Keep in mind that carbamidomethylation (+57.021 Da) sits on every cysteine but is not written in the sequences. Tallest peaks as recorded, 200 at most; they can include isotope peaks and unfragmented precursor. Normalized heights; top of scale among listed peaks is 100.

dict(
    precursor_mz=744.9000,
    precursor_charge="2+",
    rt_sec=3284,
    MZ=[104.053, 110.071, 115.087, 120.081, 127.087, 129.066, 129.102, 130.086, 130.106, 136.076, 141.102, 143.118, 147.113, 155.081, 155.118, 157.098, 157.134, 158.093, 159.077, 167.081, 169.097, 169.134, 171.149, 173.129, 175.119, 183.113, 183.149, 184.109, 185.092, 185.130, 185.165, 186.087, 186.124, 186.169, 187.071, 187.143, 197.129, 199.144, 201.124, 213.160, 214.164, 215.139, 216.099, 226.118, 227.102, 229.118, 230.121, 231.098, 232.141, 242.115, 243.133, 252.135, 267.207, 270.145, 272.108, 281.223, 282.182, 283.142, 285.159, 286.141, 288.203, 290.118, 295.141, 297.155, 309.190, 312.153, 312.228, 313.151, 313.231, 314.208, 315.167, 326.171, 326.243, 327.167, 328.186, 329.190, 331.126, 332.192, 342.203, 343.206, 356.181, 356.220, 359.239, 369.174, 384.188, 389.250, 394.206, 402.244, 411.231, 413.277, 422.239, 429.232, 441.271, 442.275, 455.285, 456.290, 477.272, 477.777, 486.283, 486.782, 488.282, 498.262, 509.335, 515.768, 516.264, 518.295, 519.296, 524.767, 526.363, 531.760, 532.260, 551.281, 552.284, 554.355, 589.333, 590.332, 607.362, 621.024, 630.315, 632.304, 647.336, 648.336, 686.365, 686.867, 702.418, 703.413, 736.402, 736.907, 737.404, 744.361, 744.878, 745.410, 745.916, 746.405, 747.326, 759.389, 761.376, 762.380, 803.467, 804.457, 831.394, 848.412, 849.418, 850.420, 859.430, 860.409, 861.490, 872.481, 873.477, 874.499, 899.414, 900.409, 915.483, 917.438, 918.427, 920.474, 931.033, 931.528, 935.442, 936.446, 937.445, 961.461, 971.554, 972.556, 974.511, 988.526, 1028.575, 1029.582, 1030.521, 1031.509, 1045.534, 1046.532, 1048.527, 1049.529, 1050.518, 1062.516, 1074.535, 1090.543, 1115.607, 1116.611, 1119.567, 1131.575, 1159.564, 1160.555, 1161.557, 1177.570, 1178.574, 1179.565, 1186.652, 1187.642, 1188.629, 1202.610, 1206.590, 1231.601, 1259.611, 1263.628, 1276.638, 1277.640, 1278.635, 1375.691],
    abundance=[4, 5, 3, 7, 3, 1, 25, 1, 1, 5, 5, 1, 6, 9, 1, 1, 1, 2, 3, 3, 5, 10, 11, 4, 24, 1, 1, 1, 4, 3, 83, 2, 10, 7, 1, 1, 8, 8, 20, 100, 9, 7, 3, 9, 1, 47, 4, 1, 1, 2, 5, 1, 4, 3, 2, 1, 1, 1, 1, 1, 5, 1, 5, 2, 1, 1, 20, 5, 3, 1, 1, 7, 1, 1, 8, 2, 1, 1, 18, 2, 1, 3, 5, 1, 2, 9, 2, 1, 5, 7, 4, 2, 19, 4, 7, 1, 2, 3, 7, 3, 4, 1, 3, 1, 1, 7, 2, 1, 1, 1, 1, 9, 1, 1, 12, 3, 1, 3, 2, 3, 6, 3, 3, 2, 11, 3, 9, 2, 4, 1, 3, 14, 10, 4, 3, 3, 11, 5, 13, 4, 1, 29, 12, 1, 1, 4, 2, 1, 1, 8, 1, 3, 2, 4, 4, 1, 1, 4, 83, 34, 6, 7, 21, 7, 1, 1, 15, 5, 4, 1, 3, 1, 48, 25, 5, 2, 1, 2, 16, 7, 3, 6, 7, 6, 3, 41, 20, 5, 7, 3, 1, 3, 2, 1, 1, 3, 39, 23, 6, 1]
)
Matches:
* LVVELSSNEETLR: 0.99
PTMs: none
Elemental formula: C63H109N17O24
Theoretical neutral mass: 1487.7831 Da
Mass error: +1.6 ppm
Cleavages seen: 11 of 12
Protein's organism: Myxococcus xanthus
Annotated peaks:
y1-NH3	158.093
int VV-CO	171.149
int LS-CO	173.129
y1	175.119
int LS-H2O	183.113
a2	185.165
a2 isotope	186.169
int TL-CO	187.143
int TL-H2O	197.129
int VV	199.144
int LS	201.124
b2	213.160
b2 isotope	214.164
int TL	215.139
int VE	229.118
int VE isotope	230.121
int ET	231.098
int EL	243.133
y2	288.203
b3	312.228
b3 isotope	313.231
int VVE	328.186
int VVE isotope	329.190
int SNE	331.126
int VEL	342.203
int VEL isotope	343.206
y3	389.250
a4	413.277
int VELS	429.232
b4	441.271
b4 isotope	442.275
y4	518.295
y4 isotope	519.296
y9(2+)	524.767
a5	526.363
b5	554.355
y5-NH3	630.315
y5	647.336
y5 isotope	648.336
y6	761.376
y6 isotope	762.380
y7	848.412
y7 isotope	849.418
y7 2nd isotope	850.420
y8-H2O	917.438
y8	935.442
y8 isotope	936.446
y8 2nd isotope	937.445
y9-H2O	1030.521
y9-NH3	1031.509
y9	1048.527
y9 isotope	1049.529
y10-H2O	1159.564
y10	1177.570
y10 isotope	1178.574
y11-NH3	1259.611
y11	1276.638
y11 isotope	1277.640
y11 2nd isotope	1278.635

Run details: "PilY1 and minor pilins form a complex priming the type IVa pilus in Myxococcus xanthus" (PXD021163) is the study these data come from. The sample is from Myxococcus xanthus DK 1622. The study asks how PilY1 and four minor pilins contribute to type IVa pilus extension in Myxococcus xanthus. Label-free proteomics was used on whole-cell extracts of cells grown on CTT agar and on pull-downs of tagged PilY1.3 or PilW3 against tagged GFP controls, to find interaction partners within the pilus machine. The sample: strain: DK1622 derivative. The sample was digested using trypsin. Acquisition was done on Q Exactive.